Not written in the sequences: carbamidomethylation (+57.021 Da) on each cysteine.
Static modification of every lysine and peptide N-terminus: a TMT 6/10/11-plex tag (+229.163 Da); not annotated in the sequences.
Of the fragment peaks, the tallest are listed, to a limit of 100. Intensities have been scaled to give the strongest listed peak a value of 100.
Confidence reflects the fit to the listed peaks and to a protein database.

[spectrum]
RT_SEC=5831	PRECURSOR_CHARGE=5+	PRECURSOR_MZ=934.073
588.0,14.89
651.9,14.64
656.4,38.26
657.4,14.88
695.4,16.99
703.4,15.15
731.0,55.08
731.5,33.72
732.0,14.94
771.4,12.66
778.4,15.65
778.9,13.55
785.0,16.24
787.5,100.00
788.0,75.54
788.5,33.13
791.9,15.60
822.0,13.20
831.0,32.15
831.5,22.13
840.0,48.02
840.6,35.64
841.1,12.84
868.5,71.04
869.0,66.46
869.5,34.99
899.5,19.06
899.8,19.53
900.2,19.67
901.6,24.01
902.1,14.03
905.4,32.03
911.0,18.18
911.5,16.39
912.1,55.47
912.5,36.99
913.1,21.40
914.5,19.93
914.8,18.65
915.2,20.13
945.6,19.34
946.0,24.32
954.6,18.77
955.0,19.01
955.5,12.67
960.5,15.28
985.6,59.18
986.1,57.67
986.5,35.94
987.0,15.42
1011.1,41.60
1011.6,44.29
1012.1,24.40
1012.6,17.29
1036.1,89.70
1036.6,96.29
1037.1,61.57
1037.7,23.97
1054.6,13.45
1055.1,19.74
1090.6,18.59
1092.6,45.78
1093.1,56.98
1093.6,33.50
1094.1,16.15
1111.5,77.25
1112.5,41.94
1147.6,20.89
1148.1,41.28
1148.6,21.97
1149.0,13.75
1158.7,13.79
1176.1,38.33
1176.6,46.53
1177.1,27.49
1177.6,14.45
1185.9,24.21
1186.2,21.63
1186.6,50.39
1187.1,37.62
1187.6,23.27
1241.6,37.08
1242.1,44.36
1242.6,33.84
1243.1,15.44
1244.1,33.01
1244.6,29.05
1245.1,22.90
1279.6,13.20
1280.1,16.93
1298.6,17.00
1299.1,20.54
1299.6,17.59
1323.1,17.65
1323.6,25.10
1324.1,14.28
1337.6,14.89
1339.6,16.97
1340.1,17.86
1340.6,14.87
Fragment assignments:
656.4 y6
771.4 y7 +D
1111.5 y11
1186.6 y21++
1244.1 y22++ +D
1279.6 y23++ +A
1323.1 y24++ +S
960.5 b6
588.0 b8++ +VD
651.9 b9++ +Q
695.4 b10++ +S
731.0 b11++ +A
787.5 b12++ +L
831.0 b13++ +S
911.0 b14++ +C
954.6 b15++ +S
1011.1 b16++ +L
1054.6 b17++ +S
1176.6 b20++ +ADG
1242.1 b21++ +M
657.4 y6 isotope
1112.5 y11 isotope
Best match: YRLPSNVDQSALSCSLSADGMLTFSGPKIPSGVDAGHSER at M+1 [toss-up, 60%]; else YR[Deamidated]LPSNVDQSALSCSLSADGMLTFSGPKIPSGVDAGHSER [long shot, 10%]
Measured neutral mass: 4665.329 Da (M+1 peak)

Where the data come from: Species in the dataset: Homo sapiens and Bos taurus. Proteins were subjected to digestion with trypsin. Mass spectrometer: Orbitrap Fusion Lumos. Fragmentation method: CID. Fragments were measured at unit resolution, so match them within 0.5 m/z.